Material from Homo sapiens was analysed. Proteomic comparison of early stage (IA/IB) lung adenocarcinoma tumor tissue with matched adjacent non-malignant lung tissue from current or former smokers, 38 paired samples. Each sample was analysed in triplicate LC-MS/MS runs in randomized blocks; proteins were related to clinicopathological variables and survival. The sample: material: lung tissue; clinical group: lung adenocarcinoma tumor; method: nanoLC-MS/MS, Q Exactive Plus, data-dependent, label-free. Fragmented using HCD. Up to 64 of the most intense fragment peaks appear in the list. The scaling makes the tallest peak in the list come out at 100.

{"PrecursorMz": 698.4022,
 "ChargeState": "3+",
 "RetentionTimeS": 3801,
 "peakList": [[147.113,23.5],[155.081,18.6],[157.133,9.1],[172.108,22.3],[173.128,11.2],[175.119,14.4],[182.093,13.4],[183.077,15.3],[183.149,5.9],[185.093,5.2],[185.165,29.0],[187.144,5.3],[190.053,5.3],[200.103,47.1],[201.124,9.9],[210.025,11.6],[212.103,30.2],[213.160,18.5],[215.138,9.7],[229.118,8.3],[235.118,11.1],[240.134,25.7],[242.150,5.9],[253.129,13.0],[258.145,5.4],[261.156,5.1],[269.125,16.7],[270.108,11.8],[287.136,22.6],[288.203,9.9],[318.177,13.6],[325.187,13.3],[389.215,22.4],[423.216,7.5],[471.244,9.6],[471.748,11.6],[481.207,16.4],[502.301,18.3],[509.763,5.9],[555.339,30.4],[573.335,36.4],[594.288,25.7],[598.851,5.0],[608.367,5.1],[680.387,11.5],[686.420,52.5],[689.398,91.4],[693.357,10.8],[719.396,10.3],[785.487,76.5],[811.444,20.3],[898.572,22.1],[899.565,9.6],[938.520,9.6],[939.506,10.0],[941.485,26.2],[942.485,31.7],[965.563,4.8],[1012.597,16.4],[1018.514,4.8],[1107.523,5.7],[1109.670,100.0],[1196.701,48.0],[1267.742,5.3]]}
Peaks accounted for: y1 (147.113), b1 (172.108), SP internal (185.093), IV-CO internal (185.165), QA internal (200.103), PN internal (212.103), IV internal (213.160), LQ internal (242.150), y2 (261.156), QAS-H2O internal (269.125), QAS internal (287.136), y3 (318.177), PNI internal (325.187), y4 (389.215), y5 (502.301), y11 2+ (555.339), y6 (573.335), y12 2+ (598.851), b5-H2O (680.387), y7 (686.420), y14-H2O 2+ (689.398), y8 (785.487), y9 (898.572), y11 (1109.670), y12 (1196.701), y13 (1267.742)
Putative peptide: (carb)-KELQRQASPNIVIALAGNK
Assignment confidence: 99%
PTMs: carbamylation on the N-terminus
Theoretical neutral mass: 2092.1753 Da
Error: +4.5 ppm
Organism: Homo sapiens
Residues whose order the peaks leave open: E2-Q6, P9-N10